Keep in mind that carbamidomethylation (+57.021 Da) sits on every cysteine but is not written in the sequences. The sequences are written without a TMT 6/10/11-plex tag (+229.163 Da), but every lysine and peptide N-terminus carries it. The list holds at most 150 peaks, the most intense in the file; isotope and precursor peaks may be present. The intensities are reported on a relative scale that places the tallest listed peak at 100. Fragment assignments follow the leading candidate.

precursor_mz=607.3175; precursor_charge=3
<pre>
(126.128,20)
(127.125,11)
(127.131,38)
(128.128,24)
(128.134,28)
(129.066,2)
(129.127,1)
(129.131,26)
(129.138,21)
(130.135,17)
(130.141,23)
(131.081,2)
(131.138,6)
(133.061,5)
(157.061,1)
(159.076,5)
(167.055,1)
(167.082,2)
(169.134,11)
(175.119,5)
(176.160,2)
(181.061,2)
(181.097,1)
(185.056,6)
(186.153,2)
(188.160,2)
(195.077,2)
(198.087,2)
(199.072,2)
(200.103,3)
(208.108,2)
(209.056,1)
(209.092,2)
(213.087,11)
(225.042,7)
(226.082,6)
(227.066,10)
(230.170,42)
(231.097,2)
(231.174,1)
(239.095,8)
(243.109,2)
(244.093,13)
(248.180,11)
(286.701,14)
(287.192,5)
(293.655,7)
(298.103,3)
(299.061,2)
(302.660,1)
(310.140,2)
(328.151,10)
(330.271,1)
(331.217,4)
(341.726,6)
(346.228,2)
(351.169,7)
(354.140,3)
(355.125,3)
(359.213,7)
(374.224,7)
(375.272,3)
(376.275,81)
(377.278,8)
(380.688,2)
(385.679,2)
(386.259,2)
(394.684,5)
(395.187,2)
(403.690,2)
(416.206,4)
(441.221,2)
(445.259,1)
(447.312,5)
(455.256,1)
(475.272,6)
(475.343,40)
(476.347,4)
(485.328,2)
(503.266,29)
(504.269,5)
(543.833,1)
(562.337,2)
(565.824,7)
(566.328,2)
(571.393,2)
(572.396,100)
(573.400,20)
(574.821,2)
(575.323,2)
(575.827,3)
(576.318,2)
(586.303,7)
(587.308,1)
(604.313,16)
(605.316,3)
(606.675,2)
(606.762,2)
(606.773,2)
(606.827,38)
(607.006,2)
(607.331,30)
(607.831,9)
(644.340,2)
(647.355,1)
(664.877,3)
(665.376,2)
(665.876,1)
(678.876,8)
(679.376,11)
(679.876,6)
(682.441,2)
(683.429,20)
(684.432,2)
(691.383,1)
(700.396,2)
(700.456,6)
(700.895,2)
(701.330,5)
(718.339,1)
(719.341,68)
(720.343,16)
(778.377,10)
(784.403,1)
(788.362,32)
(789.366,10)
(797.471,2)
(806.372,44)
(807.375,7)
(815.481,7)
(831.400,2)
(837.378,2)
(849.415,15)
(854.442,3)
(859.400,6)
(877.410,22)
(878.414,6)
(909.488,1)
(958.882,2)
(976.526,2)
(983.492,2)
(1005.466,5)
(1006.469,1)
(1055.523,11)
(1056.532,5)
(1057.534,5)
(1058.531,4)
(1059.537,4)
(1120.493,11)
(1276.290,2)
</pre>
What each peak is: 126.128: reporter; 127.125: reporter; 127.131: reporter; 128.128: reporter; 128.134: reporter; 129.127: reporter; 129.131: reporter; 129.138: reporter; 130.135: reporter; 130.141: reporter; 131.081: internal SA-CO; 131.138: reporter; 159.076: internal SA; 200.103: internal AQ; 213.087: internal ET-H2O; 230.170: whole tag; 231.097: internal ET; 231.174: whole tag iso1; 244.093: internal QD; 286.701: y3^2; 287.192: b1; 346.228: a2; 374.224: b2; 376.275: y1; 377.278: y1 iso1; 475.272: a3; 475.343: y2; 476.347: y2 iso1; 503.266: b3; 504.269: b3 iso1; 572.396: y3; 573.400: y3 iso1; 576.318: a4; 586.303: b4-H2O; 587.308: b4-H2O iso1; 604.313: b4; 605.316: b4 iso1; 682.441: y4-H2O; 683.429: y4-NH3; 684.432: y4-NH3 iso1; 700.456: y4; 701.330: b5-H2O; 719.341: b5; 720.343: b5 iso1; 778.377: a6; 788.362: b6-H2O; 789.366: b6-H2O iso1; 797.471: y5-H2O; 806.372: b6; 807.375: b6 iso1; 815.481: y5; 849.415: a7; 859.400: b7-H2O; 877.410: b7; 878.414: b7 iso1; 1005.466: b8; 1006.469: b8 iso1; 1120.493: b9
ID: GSETDSAQDQPVK
Conf.: 99%
Mods: only the fixed ones; Molecular formula: C70[13C]8H128N18[15N]2O29; Calculated monoisotopic mass: 1818.9365 Da; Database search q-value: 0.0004; Order not fixed by the main ion series: none

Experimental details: Sample from Homo sapiens. Sample conditions: material: lung tissue; clinical group: never-smoker lung adenocarcinoma without EGFR or ALK alteration; extract: tryptic peptides, high-pH reversed-phase fraction, global proteome; fraction: 11. Proteins were digested with trypsin. Which instrument and fragmentation? Q Exactive and HCD.